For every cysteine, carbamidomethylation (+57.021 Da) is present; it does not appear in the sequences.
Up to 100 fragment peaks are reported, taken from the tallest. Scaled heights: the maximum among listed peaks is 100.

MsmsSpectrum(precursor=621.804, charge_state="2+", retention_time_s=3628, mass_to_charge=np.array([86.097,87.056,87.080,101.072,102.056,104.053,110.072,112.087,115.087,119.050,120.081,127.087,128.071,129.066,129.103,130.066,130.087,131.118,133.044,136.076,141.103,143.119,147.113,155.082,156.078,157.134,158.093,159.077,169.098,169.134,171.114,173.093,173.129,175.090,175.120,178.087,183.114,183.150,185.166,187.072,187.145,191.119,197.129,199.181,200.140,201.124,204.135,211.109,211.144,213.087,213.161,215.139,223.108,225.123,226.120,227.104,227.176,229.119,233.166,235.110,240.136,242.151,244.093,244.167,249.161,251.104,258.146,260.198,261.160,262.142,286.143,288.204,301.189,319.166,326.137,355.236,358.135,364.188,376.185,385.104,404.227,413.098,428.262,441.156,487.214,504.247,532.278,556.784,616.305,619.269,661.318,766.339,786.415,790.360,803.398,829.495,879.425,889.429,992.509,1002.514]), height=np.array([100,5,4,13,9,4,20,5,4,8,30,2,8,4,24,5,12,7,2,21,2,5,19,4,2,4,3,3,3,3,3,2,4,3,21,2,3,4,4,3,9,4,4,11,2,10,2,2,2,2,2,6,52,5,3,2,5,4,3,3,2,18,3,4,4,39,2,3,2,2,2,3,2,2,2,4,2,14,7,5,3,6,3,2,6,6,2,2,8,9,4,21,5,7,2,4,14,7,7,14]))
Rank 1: SYLLFDQNDK (99%)
Chemical formula: C56H83N13O19
Calculated mass: 1241.5928 Da
Matched intensity: 55%
Organism: Homo sapiens
Peptide ends: one end was not made by the enzyme
Order not fixed by the main ion series: S1-Y2
Annotated peaks: L/I immonium at 86.10, a2 at 223.11, b2 at 251.10, F immonium at 120.08, y1-H2O at 129.10, y6 at 766.34, Y immonium at 136.08, y1 at 147.11, y7 at 879.43, b3 at 364.19, Q immonium at 101.07, y1-NH3 at 130.09, LL-CO internal at 199.18, y5 at 619.27, y8 at 992.51, y3 at 376.19, y4-NH3 at 487.21, y4 at 504.25, N immonium at 87.06, LL internal at 227.18, LF-CO internal at 233.17, DQ internal at 244.09, LF internal at 261.16, y2 at 262.14, DQN internal at 358.14

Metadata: organism=Homo sapiens. Sample details: time: 1 h; method: label-free. Cleaved with trypsin. MS2 fragmentation method: HCD.